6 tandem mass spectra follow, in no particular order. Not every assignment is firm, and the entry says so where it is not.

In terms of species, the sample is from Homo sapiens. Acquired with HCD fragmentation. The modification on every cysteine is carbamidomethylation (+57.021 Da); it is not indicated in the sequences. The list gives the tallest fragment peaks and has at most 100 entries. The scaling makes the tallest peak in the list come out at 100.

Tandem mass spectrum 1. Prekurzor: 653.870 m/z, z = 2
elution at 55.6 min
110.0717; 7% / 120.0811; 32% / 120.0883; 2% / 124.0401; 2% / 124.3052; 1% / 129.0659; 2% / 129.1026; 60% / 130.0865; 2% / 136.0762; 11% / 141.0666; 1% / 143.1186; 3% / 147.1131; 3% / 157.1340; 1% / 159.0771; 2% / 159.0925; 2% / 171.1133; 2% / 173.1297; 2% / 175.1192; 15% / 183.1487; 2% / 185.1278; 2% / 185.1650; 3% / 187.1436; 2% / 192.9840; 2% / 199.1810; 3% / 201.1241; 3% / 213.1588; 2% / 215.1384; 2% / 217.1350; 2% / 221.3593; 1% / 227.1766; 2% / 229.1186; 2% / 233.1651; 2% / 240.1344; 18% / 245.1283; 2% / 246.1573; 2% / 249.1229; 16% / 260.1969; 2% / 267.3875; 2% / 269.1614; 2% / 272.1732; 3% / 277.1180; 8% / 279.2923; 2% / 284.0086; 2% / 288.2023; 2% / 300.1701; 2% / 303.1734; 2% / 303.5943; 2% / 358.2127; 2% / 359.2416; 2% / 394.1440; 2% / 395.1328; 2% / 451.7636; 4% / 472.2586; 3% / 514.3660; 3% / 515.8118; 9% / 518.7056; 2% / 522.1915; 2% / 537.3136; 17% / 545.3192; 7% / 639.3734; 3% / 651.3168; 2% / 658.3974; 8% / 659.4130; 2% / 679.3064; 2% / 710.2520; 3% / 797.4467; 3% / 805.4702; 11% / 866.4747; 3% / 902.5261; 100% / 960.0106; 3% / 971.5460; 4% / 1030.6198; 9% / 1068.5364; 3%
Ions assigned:
- 175.12: y1 +R
- 246.16: y2 +A
- 359.24: y3 +L
- 545.32: y4 +W
- 658.40: y5 +L
- 805.47: y6 +F
- 902.53: y7 +P
- 451.76: y7^2
- 1030.62: y8 +K
- 515.81: y8^2
- 277.12: b2 +FE
- 249.12: a2
- 157.13: int. LA-CO
- 185.13: int. LA
- 217.14: int. PF-CO
- 245.13: int. PF
- 272.17: int. LW-CO
- 300.17: int. LW
- 358.21: int. PFL
- 120.08: immonium F
- 159.09: immonium W
Ranking:
1. FEKPFLWLAR (firm)
Calculated monoisotopic mass: 1305.7234 Da
Matched intensity: 53%

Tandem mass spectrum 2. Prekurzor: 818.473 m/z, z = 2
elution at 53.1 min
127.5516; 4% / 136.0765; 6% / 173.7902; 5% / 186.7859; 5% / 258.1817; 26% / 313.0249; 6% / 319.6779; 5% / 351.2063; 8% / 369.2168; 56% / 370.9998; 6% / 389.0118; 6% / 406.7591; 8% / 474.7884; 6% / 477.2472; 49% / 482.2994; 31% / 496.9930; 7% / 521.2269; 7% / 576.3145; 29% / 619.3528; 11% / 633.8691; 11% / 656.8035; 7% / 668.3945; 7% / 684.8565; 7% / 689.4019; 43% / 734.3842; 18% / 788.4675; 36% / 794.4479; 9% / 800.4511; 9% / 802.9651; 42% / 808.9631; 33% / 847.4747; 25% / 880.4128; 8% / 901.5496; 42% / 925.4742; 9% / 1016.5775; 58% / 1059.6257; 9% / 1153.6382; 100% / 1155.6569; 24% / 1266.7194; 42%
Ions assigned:
- 477.25: y5
- 576.31: y6 +V
- 689.40: y7 +L
- 788.47: y8 +V
- 901.55: y9 +I
- 1016.58: y10 +D
- 1153.64: y11 +H
- 1266.72: y12 +I
- 633.87: y12^2
Ranking:
1. [Acetyl]-KAKIHDIVLVGGSTR (good)
Calculated monoisotopic mass: 1634.9468 Da
Matched intensity: 50%

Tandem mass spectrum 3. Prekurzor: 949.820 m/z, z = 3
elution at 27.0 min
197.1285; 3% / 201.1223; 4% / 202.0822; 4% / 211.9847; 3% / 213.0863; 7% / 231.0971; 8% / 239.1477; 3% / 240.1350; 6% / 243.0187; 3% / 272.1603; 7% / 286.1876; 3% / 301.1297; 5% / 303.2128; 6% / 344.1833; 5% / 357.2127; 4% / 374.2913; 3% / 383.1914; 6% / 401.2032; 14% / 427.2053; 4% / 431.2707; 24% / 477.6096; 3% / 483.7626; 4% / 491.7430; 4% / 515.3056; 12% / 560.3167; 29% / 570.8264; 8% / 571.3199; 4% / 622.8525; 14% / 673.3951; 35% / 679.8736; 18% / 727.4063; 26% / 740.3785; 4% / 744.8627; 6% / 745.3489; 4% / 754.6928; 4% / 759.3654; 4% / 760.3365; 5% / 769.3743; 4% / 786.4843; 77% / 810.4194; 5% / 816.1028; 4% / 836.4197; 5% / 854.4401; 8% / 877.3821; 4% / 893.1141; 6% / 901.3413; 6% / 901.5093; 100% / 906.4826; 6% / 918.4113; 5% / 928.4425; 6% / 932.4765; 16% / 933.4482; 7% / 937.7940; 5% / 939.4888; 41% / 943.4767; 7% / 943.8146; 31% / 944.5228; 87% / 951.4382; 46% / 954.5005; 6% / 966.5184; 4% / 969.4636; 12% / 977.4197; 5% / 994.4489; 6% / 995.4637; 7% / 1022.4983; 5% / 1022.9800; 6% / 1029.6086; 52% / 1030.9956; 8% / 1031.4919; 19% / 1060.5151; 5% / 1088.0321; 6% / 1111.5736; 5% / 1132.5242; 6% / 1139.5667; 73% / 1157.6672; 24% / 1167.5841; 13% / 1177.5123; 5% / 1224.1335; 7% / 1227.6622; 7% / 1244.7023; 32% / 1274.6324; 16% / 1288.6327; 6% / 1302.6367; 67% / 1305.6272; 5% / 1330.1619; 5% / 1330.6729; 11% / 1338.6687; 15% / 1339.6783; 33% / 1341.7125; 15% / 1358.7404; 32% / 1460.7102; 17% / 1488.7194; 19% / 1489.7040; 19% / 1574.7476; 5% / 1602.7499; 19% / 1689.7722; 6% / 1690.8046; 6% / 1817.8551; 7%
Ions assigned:
- 303.21: y2 +KR
- 431.27: y3 +Q
- 560.32: y4 +E
- 673.40: y5 +L
- 786.48: y6 +L
- 901.51: y7 +D
- 1029.61: y8 +K
- 515.31: y8^2
- 1157.67: y9 +Q
- 1244.70: y10 +S
- 622.85: y10^2
- 1358.74: y11 +N
- 679.87: y11^2
- 854.44: y13^2 +YW
- 954.50: y15^2 +AE
- 1060.52: y17^2 +PD
- 1338.67: y22^2
- 272.16: b3 +AVT
- 401.20: b4 +E
- 571.32: b6 +LG
- 727.41: b7 +R
- 939.49: b9 +PD
- 1139.57: b11 +AE
- 1302.64: b12 +Y
- 1488.72: b13 +W
- 744.86: b13^2
- 1602.75: b14 +N
- 1689.77: b15 +S
- 1817.86: b16 +Q
- 1031.00: b18^2 +KD
- 286.19: y2-NH3
- 570.83: y9-NH3^2
- 1227.66: y10-NH3
- 1341.71: y11-NH3
- 1330.16: y22-NH3^2
- 383.19: b4-H2O
- 1111.57: a11
- 1274.63: a12
- 1460.71: a13
- 943.48: parent-H2O^3
- 943.81: parent-NH3^3
- 201.12: int. VT
- 202.08: int. NS
- 213.09: int. PD
- 231.10: int. TE
- 301.13: int. WN
- 344.18: int. TEL
- 357.21: int. KDL
- 1031.49: b18^2 M+1
- 1330.67: y22-NH3^2 M+1
Ranking:
1. AVTELGRPDAEYWNSQKDLLEQKR via the M+1 peak (good)
Calculated monoisotopic mass: 2845.4359 Da
Matched intensity: 70%

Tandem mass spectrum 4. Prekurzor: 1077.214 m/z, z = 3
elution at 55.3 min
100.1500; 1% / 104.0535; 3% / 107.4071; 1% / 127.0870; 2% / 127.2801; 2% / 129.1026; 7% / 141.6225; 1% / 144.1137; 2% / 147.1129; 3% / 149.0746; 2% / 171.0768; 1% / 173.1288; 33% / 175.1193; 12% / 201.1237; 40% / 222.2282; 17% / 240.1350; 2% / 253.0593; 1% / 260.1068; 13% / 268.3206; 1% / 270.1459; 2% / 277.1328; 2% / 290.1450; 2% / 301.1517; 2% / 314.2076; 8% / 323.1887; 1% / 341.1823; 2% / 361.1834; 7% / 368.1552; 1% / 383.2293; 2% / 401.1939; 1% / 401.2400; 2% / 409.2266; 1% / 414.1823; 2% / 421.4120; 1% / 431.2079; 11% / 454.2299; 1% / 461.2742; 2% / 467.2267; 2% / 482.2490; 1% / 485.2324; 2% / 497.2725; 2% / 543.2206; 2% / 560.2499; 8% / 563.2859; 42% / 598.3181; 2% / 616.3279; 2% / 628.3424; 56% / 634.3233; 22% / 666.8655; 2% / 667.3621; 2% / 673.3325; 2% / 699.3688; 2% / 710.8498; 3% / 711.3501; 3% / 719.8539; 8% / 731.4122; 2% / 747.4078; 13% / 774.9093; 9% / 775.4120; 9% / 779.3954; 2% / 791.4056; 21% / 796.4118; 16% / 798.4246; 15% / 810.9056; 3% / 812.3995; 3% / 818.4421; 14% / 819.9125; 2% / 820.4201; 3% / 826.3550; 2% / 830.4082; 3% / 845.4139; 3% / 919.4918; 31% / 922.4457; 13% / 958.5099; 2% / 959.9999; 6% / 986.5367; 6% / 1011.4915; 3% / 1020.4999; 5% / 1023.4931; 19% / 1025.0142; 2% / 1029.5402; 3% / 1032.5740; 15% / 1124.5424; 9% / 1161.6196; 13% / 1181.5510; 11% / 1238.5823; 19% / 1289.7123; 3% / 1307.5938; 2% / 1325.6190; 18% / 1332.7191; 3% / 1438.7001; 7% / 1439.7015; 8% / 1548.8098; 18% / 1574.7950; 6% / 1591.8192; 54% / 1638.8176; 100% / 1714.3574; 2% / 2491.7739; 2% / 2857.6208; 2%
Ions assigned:
- 175.12: y1 +R
- 290.15: y2 +D
- 361.18: y3 +A
- 628.34: y6 +PGI
- 791.41: y7 +Y
- 922.45: y8 +M
- 1023.49: y9 +T
- 1124.54: y10 +T
- 1238.58: y12 +GG
- 1325.62: y13 +S
- 1438.70: y14 +L
- 719.85: y14^2
- 1638.82: y16 +TV
- 819.91: y16^2
- 710.85: y14-H2O^2
- 810.91: y16-H2O^2
- 173.13: int. TV-CO
- 201.12: int. TV
- 314.21: int. TVL
- 401.24: int. TVLS
- 454.23: int. PGIAD
- 104.05: immonium M
- 711.35: y14-H2O^2 M+1
- 820.42: y16^2 M+1
- 1439.70: y14 M+1
Ranking:
1. KCDVDIRKDLYANTVLSGGTTMYPGIADR (good)
Calculated monoisotopic mass: 3228.5907 Da
Matched intensity: 47%

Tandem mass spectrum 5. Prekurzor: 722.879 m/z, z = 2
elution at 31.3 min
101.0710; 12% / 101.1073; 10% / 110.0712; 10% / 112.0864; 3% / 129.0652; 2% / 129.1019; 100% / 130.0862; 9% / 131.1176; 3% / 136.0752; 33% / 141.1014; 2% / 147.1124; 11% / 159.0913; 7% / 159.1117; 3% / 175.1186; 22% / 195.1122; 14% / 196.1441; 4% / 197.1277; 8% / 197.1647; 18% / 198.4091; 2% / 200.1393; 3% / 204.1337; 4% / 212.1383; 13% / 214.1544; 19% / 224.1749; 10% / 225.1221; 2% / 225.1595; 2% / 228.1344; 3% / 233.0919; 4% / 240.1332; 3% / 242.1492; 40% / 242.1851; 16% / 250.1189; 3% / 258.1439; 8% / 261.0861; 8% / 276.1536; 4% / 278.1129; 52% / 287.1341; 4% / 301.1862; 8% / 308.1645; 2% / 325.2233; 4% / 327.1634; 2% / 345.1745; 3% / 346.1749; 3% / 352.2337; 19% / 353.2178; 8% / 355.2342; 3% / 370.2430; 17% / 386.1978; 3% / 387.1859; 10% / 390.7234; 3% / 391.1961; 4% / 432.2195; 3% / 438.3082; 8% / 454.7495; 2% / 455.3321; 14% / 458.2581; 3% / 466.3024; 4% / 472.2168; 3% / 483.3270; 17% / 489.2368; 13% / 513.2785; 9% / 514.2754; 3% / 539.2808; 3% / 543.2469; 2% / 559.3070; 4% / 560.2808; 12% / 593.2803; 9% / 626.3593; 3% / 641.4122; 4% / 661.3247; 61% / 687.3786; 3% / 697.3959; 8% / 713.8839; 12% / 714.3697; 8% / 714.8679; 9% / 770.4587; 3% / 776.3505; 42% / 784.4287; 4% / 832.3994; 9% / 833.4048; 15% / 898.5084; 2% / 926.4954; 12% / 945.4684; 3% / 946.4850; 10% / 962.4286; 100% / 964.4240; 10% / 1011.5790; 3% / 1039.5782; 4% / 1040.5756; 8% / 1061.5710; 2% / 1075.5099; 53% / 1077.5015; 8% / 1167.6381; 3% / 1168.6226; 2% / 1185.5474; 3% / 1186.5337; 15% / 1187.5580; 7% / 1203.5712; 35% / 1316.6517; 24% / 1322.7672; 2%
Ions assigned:
- 175.12: y1 +R
- 432.22: y3 +QE
- 489.24: y4 +G
- 560.28: y5 +A
- 661.32: y6 +T
- 776.35: y7 +D
- 962.43: y8 +W
- 1075.51: y9 +I
- 1203.57: y10 +Q
- 1316.65: y11 +L
- 242.19: b2 +KL
- 370.24: b3 +Q
- 483.33: b4 +I
- 784.43: b6 +WD
- 287.13: y2-NH3
- 472.22: y4-NH3
- 543.25: y5-NH3
- 1185.55: y10-H2O
- 1186.53: y10-NH3
- 593.28: y10-H2O^2
- 224.17: b2-H2O
- 225.16: b2-NH3
- 352.23: b3-H2O
- 353.22: b3-NH3
- 466.30: b4-NH3
- 101.11: a1
- 455.33: a4
- 714.37: parent-NH3^2
- 129.07: int. AG
- 214.15: int. LQ-CO
- 242.15: int. LQ
- 355.23: int. LQI
- 101.07: immonium Q
- 112.09: immonium R-NH3
- 159.09: immonium W
- 714.87: parent-NH3^2 M+1
Ranking:
1. KLQIWDTAGQER (fair)
2. KIQLWDTAGQER (speculative)
3. KLQLWDTAGQER (speculative)
The sequence fits with Ile and with Leu.

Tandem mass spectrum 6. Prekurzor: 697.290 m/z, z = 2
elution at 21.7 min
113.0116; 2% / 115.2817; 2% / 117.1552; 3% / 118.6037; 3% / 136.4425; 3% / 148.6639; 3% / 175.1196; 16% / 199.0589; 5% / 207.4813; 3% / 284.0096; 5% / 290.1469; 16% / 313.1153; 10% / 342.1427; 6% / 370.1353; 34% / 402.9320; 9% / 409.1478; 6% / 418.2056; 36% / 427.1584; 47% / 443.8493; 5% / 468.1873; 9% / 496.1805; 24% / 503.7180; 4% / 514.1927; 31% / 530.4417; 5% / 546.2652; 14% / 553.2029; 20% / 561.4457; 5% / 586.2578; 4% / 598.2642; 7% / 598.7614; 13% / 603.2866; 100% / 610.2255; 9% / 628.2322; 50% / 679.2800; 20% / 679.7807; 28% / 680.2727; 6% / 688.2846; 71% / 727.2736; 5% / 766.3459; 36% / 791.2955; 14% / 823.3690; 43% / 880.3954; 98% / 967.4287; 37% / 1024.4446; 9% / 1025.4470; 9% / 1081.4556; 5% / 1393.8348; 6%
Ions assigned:
- 175.12: y1 +R
- 290.15: y2 +D
- 418.21: y3 +Q
- 546.27: y4 +Q
- 603.29: y5 +G
- 766.35: y6 +Y
- 823.37: y7 +G
- 880.40: y8 +G
- 967.43: y9 +S
- 1024.44: y10 +G
- 1081.46: y11 +G
- 598.26: y13^2 +GG
- 313.12: b4
- 370.14: b5 +G
- 427.16: b6 +G
- 514.19: b7 +S
- 628.23: b9 +GG
- 791.30: b10 +Y
- 586.26: y5-NH3
- 503.72: y10-H2O^2
- 409.15: b6-H2O
- 496.18: b7-H2O
- 553.20: b8-H2O
- 610.23: b9-H2O
- 342.14: a5
- 688.28: parent-H2O^2
- 1025.45: y10 M+1
Ranking:
1. [Gln->pyro-Glu]-QSGGGGSGGYGQQDR (firm)
Calculated monoisotopic mass: 1392.5654 Da
Matched intensity: 84%